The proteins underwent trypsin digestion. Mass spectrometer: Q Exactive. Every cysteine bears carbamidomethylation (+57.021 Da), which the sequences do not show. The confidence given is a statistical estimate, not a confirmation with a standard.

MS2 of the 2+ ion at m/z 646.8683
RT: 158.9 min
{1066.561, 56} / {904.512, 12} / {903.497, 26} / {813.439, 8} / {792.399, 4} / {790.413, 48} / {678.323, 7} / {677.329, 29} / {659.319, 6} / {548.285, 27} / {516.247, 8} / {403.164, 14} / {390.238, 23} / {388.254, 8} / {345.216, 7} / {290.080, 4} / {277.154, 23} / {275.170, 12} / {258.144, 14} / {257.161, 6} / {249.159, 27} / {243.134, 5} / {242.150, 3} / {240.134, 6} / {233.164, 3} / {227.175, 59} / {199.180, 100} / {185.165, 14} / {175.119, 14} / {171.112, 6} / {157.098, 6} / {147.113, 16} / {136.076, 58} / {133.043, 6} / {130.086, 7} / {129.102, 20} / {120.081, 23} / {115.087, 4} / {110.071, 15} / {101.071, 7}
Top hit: IIYLLECLQK
Confidence in the match: high
Modified residues: only the fixed ones
Elemental formula: C60H101N13O16S
Theoretical neutral mass: 1291.7210 Da
Precursor mass error: +0.8 ppm
Share of listed intensity explained: 83%
Backbone bonds with an ion: 8 of 9
Annotated peaks:
{1066.561, 56} y8 / {904.512, 12} ? / {903.497, 26} y7 / {813.439, 8} ? / {792.399, 4} ? / {790.413, 48} y6 / {678.323, 7} ? / {677.329, 29} y5 / {659.319, 6} y5-H2O / {548.285, 27} y4 / {516.247, 8} internal-LLEC / {403.164, 14} internal-LEC / {390.238, 23} b3 / {388.254, 8} y3 / {345.216, 7} ? / {290.080, 4} internal-EC / {277.154, 23} internal-IY / {275.170, 12} y2 / {258.144, 14} y2-NH3 / {257.161, 6} y2-H2O / {249.159, 27} internal-IY-CO / {243.134, 5} internal-LE / {242.150, 3} internal-LQ / {240.134, 6} ? / {233.164, 3} ? / {227.175, 59} b2 / {199.180, 100} a2 / {185.165, 14} ? / {175.119, 14} ? / {171.112, 6} ? / {157.098, 6} ? / {147.113, 16} y1 / {136.076, 58} imm(Y) / {133.043, 6} imm(C(cam)) / {130.086, 7} y1-NH3 / {129.102, 20} y1-H2O / {120.081, 23} ? / {115.087, 4} ? / {110.071, 15} ? / {101.071, 7} imm(Q)